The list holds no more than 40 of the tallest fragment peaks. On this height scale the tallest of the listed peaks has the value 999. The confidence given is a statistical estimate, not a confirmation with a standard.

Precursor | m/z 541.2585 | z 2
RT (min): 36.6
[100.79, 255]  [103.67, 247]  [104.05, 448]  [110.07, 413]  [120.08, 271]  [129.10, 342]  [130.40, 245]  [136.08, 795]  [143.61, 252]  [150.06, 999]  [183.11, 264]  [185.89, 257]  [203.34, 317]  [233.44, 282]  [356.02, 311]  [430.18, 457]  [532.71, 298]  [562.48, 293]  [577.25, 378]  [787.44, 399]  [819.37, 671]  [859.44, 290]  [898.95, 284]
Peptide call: EYHFIEIM [0.95]
Chemical formula: C51H72N10O14S | Theoretical neutral mass: 1080.4950 Da | Precursor error: +6.9 ppm | Share of listed intensity explained: 51% | Precursor neutral mass: 1080.502 Da | Peptide ends: one end was not made by the enzyme | Order not shown by the fragments: E1-H3, I5-E6
Fragment matches:
m/z 150.06: y1
m/z 136.08: Y immonium
m/z 819.37: b6
m/z 430.18: b3
m/z 104.05: M immonium
m/z 110.07: H immonium
m/z 577.25: b4
m/z 120.08: F immonium

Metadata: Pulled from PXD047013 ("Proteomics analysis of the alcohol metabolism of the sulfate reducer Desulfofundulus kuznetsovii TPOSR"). Sample organism: Desulfofundulus sp. TPOSR. Sample conditions: strain: TPOSR (DSM 110707); genome: GCF_011393055.1; material: cells; treatment: methanol (20 mM) as electron donor; time: mid-exponential phase. The proteins had been digested by trypsin. Which instrument and fragmentation? Orbitrap Exploris 480 and HCD.